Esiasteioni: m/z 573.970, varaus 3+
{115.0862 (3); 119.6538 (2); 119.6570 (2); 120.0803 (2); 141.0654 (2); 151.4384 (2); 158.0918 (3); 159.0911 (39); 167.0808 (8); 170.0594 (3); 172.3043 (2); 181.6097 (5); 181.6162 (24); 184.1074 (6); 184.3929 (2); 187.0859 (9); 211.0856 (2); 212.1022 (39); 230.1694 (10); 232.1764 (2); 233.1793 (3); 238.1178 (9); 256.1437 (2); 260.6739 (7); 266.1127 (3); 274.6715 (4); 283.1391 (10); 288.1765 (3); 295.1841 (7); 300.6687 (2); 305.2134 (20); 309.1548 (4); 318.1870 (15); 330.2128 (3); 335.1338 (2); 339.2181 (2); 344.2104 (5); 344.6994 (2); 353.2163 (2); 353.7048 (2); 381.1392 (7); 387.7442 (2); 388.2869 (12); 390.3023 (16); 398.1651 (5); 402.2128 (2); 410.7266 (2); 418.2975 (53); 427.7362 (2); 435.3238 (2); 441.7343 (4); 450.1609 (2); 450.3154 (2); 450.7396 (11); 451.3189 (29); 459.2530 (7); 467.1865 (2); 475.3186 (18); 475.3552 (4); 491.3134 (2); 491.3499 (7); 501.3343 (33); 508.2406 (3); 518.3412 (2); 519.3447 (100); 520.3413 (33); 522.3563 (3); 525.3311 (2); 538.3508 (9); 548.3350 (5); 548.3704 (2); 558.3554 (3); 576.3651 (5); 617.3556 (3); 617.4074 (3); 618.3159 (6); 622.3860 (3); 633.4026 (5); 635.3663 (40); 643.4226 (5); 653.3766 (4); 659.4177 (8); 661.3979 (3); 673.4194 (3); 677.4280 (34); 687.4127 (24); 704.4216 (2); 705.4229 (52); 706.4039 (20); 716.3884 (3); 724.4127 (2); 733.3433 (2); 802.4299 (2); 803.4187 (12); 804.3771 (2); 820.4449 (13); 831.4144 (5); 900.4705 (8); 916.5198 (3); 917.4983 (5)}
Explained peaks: 451.3189 y1 +K(tmtpro), 618.3159 y2 +S(ph), 733.3433 y3 +D, 804.3771 y4 +A, 508.2406 y6++ +PN, 418.2975 b1 +(tmtpro)-L, 519.3447 b2 +T, 705.4229 b3 +W, 916.5198 b5 +PN, 520.3413 y2-H3PO4, 260.6739 y2-H3PO4++, 635.3663 y3-H3PO4, 318.1870 y3-H3PO4++, 706.4039 y4-H3PO4, 353.7048 y4-H3PO4++, 820.4449 y5-H3PO4, 410.7266 y5-H3PO4++, 917.4983 y6-H3PO4, 459.2530 y6-H3PO4++, 501.3343 b2-H2O, 687.4127 b3-H2O, 390.3023 a1, 491.3499 a2, 677.4280 a3, 184.1074 PN-CO internal, 212.1022 PN internal, 283.1391 PNA internal, 398.1651 PNAD internal, 159.0911 immonium W, 305.2134 whole tag
Matches:
1) (tmtpro)-LTWPNADS(ph)K(tmtpro) 99%
Modifications: a TMTpro tag on the N-terminus, phosphorylation on S8 and a TMTpro tag on K9 | Formula: C62[13C]14H121N14[15N]4O24P | Matched intensity: 67% | Bonds covered: 7 of 8 | Source protein: Sodium-dependent phosphate transporter 1 (SLC20A1, Q8WUM9) | Position in protein: 448-456 | Protein's organism: Homo sapiens | Observed mass: 1718.888 Da | Residues whose order the peaks leave open: P4-N5

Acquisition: The sample was obtained from Homo sapiens. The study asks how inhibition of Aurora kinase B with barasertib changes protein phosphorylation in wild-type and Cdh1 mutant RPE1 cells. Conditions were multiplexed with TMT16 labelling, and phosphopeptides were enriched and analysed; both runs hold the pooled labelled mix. Protein digestion was performed with trypsin. Acquisition: HCD on Orbitrap Eclipse.